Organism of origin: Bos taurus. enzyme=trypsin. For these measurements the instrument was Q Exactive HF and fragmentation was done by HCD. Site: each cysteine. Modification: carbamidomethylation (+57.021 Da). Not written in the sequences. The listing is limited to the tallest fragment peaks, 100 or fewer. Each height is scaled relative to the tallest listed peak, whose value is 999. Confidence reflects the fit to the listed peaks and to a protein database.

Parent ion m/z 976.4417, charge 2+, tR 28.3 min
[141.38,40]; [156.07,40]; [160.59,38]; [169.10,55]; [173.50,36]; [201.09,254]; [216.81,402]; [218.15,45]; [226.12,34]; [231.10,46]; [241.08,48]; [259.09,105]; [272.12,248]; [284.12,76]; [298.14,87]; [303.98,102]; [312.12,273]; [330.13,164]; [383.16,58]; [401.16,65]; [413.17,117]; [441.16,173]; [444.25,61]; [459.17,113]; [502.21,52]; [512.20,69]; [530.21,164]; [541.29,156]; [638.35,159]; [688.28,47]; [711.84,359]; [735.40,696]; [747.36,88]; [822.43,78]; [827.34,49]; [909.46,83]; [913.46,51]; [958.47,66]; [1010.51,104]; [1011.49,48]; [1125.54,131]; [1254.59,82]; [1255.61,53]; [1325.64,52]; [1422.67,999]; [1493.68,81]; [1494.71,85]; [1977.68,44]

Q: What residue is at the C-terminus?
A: K, that is, lysine.

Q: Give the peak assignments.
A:
218.15	y2
444.25	y4
541.29	y5
638.35	y6
735.40	y7
822.43	y8
909.46	y9
1010.51	y10
1125.54	y11
1254.59	y12
1422.67	y14
711.84	y14^2+
747.36	y15^2+
259.09	b2
330.13	b3
459.17	b4
530.21	b5
827.34	b8
241.08	b2-18
312.12	b3-18
441.16	b4-18
512.20	b5-18
231.10	a2
169.10	AP internal
201.09	EA internal
272.12	AEA internal
298.14	EAP internal
401.16	EAEA internal
413.17	PAED internal

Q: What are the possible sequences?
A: EEAEAPAEDTSSPPPPEAK [0.99]

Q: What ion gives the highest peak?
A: m/z 1422.67 is identified as y14, representing the last 14 residues (PAEDTSSPPPPEAK), charge 1+.

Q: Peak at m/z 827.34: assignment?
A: m/z 827.34 corresponds to b8, i.e. the first 8 residues (EEAEAPAE), charge 1+.

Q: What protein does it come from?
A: Hypoxia up-regulated protein 1 (HYOU1, A0A3Q1MJM1), residues 671 to 689.